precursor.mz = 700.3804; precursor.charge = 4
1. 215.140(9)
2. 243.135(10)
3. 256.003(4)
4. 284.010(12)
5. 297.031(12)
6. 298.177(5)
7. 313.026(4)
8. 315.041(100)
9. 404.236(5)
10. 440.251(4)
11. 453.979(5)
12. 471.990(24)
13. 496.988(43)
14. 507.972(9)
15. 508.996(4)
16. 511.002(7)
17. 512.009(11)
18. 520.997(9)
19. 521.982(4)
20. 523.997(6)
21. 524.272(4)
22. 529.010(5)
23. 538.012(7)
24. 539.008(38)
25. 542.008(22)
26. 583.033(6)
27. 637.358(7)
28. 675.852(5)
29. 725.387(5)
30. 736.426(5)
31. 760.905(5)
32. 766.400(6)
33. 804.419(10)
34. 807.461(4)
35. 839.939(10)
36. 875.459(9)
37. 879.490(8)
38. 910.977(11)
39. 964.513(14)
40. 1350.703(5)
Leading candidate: IEPLSPELVAAASAVADSLPFDKQTTK (fairly high)
Mods: none; Calculated mass: 2797.4749 Da; Matched intensity: 26%; Bond coverage: 12 of 26; Protein: Small ribosomal subunit protein mS31 (MRPS31, Q92665); Measured neutral mass: 2797.492 Da
Fragment annotation: [(964.51, "y8"), (1350.70, "y12"), (675.85, "y12++"), (725.39, "y13++"), (760.91, "y14++"), (804.42, "y15++"), (839.94, "y16++"), (875.46, "y17++"), (910.98, "y18++"), (243.14, "b2"), (637.36, "b6"), (766.40, "b7"), (879.49, "b8"), (215.14, "a2"), (298.18, "internal PLS"), (524.27, "internal PLSPE")]

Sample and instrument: Taxon: Homo sapiens. Protease: trypsin. Fragmentation was carried out by HCD.